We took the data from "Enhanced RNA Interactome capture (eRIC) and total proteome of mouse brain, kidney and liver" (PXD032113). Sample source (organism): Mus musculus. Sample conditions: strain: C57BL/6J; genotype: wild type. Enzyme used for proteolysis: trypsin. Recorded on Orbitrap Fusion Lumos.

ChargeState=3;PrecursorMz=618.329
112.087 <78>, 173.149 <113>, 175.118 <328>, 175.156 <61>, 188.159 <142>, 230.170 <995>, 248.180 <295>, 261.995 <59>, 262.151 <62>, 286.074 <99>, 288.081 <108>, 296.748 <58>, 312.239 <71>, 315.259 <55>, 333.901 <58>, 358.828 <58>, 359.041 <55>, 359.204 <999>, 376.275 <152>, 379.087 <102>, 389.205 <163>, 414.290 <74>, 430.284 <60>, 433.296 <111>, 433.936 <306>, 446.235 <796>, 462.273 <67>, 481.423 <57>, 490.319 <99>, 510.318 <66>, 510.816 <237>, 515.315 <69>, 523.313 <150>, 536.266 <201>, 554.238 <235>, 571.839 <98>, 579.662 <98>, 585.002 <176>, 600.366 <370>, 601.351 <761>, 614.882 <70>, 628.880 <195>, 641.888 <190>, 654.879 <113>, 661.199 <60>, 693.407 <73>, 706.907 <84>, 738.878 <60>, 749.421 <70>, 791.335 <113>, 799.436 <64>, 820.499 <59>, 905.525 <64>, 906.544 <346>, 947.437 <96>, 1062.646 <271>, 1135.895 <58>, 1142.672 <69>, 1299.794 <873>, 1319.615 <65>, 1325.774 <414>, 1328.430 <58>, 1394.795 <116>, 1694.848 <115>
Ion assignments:
y1+	175.12
y2+	262.15
y3+	359.20
y4+	446.24
y7+	791.34
y8+	947.44
y11++	738.88
b4+	906.54
b5+	1062.65
b7++	628.88
b5-NH3++	523.31
b6-NH3+	1142.67
b6-NH3++	571.84
R-NH3 immonium	112.09
tag ion	230.17
Match: [TMT6plex]-FK[TMT6plex]GDRPPC[Trioxidation]SPSR
Certainty: 0.90
PTMs: a TMT 6/10/11-plex tag on the N-terminus, a TMT 6/10/11-plex tag on K2 and trioxidation on C8
Calculated monoisotopic mass: 1851.9667 Da
Backbone bonds with an ion: 8 of 11
From protein: Polypyrimidine tract-binding protein 3 (Ptbp3, Q8BHD7)
Position in protein: 19-30
Organism: Mus musculus